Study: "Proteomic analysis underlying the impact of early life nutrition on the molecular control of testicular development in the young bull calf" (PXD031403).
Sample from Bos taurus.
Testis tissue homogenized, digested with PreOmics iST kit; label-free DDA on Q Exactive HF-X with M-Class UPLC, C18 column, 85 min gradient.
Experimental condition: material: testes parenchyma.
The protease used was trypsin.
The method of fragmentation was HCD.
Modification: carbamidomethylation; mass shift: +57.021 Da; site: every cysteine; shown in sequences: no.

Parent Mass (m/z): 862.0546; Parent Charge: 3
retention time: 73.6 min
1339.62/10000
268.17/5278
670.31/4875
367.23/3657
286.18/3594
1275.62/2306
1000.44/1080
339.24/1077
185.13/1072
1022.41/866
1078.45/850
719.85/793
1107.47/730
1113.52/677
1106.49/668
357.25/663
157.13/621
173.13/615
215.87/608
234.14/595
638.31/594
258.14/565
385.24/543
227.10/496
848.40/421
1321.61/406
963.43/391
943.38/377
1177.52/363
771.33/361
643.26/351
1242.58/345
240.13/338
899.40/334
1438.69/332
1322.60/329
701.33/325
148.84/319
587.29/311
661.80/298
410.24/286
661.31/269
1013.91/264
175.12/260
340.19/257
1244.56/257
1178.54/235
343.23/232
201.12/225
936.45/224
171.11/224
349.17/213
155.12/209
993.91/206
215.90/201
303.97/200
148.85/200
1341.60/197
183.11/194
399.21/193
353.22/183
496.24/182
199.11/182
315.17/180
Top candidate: IGSLGLGTGEEDDYVDDFNSTSHR
Posterior probability: 0.90
Formula: C108H162N30O44; Monoisotopic mass: 2583.1361 Da; Mass error: +2.3 ppm; Matched intensity: 13%; Bond coverage: 15 of 23; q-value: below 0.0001; Protein: Centrosomal protein 43 (CEP43, Q2YDD1); Residues: 324-347; Organism: Bos taurus; Neutral mass: 2583.142 Da; Stretches of unproven order: I1-G2, G5-L6, G9-D13, S20-T21, S22-H23
Ion assignments: {"y18++": 1022.41, "y9": 1078.45, "y20++": 1107.47, "b3": 258.14, "y7": 848.40, "y8": 963.43, "y16++": 943.38, "y10": 1177.52, "b3-H2O": 240.13, "y6": 701.33, "y5": 587.29, "b5-H2O": 410.24, "y1": 175.12, "b13": 1244.56, "b2": 171.11, "y17++": 993.91, "y3": 399.21, "b4-H2O": 353.22}
Further peaks fit a co-eluting peptide: ALTVPELTQQM(+15.99)FDSK, charge 2, m/z 862.43; its peaks: b2 185.13, y2 234.14, b3 286.18, y3 349.17, b4 385.24, y4 496.24, y6 771.33, y7 899.40, y8 1000.44, y9 1113.52, y10 1242.58, y11 1339.62, y12 1438.69